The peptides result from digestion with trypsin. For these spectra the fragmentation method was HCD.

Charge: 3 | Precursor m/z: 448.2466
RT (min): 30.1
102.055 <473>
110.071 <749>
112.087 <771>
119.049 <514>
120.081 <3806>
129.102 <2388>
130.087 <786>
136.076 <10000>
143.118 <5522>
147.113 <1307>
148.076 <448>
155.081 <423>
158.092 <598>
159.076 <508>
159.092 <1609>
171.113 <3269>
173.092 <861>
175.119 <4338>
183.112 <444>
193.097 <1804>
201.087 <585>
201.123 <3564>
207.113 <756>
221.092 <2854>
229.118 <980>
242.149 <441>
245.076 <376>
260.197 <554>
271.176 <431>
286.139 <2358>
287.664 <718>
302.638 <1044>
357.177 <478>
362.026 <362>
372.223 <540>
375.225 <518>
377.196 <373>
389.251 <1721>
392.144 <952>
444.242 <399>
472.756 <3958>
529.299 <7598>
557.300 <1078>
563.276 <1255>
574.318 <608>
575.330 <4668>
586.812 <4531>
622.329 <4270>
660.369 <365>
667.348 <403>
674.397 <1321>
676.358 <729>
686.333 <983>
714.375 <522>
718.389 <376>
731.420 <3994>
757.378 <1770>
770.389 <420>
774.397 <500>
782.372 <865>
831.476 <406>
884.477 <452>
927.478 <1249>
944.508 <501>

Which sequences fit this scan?
1. VADIGLAEWGRR (very high)

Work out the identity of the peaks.
102.055 → imm. E
112.087 → imm. R-NH3
143.118 → a_2
158.092 → y_1-NH3
159.092 → imm. W
171.113 → b_2
173.092 → int. AE-CO
175.119 → y_1
201.087 → int. AE
201.123 → int. DI-CO
229.118 → int. DI
242.149 → int. GLA
286.139 → b_3
287.664 → y_4^2+
357.177 → int. ADIG
444.242 → y_7^2+
472.756 → y_8^2+
529.299 → y_9^2+
557.300 → y_4-NH3
574.318 → y_4
586.812 → y_10^2+
622.329 → y_11^2+
686.333 → y_5-NH3
757.378 → y_6-NH3
774.397 → y_6
927.478 → y_8-NH3
944.508 → y_8

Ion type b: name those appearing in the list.
b2 and b3.

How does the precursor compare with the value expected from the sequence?
Taking 448.2457 as the calculated m/z, the error equals +2.0 ppm.

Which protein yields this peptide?
Adenosylhomocysteinase (EmuJ_000076900, A0A087VXV3), residues 7 to 18.